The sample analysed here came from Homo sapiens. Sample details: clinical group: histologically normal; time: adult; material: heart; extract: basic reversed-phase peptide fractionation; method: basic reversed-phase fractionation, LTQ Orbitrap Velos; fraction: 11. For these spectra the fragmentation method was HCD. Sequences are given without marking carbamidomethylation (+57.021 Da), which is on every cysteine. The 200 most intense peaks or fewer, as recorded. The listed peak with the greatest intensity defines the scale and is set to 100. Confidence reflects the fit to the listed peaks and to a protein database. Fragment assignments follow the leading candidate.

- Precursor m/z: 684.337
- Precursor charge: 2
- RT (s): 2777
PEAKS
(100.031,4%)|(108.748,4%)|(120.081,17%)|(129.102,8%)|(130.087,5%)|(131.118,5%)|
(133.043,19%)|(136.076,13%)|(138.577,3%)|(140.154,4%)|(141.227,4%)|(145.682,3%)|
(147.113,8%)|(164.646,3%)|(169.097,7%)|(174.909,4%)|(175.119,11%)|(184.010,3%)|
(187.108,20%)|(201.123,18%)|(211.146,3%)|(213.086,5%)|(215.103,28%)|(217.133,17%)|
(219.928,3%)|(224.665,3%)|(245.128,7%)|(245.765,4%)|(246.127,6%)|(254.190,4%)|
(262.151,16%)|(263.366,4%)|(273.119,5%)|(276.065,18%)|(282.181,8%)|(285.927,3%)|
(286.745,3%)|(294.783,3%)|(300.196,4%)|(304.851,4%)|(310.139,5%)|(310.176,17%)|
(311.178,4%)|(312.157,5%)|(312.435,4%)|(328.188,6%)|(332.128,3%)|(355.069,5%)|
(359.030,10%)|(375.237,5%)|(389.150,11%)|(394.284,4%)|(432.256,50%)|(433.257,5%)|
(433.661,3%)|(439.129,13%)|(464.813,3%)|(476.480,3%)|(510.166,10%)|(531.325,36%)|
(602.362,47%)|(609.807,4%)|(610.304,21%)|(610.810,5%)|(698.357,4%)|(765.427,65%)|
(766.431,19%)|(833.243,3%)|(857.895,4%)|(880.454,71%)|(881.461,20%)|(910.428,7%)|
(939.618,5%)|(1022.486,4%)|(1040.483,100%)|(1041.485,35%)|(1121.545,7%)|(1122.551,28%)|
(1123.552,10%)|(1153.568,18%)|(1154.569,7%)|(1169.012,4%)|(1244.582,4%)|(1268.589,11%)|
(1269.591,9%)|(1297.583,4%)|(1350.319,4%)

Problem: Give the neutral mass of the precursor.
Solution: Subtract 1.00728 from the m/z and multiply the result by 2: 1366.659 Da.

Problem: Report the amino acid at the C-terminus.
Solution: Residue: arginine (R).

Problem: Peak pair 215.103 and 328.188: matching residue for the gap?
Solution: Taking the difference yields 113.085, in agreement with leucine or isoleucine (L/I), residue mass 113.084.

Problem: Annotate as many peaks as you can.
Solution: 133.04: C(cam) immonium | 136.08: Y immonium | 175.12: y1 | 187.11: a2 | 201.12: int LS | 215.10: b2 | 262.15: y2 | 276.07: int CD | 300.20: a3 | 310.18: b3-18 | 311.18: b3-18 isotope | 328.19: b3 | 375.24: y3 | 389.15: int DIC | 432.26: y4 | 433.26: y4 isotope | 439.13: int CDY | 510.17: int CDYA | 531.33: y5 | 602.36: y6 | 765.43: y7 | 766.43: y7 isotope | 880.45: y8 | 881.46: y8 isotope | 1040.48: y9 | 1041.49: y9 isotope | 1153.57: y10 | 1154.57: y10 isotope | 1268.59: y11 | 1269.59: y11 isotope

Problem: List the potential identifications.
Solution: VDICDYAVGLSR
Reliability: 99%
Other candidates: none close

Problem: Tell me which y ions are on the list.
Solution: y1, y2, y3, y4, y5, y6, y7, y8, y9, y10 and y11.

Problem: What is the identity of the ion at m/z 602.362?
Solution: The signal at m/z 602.362 is annotated y6: the last 6 residues (AVGLSR), charge 1+.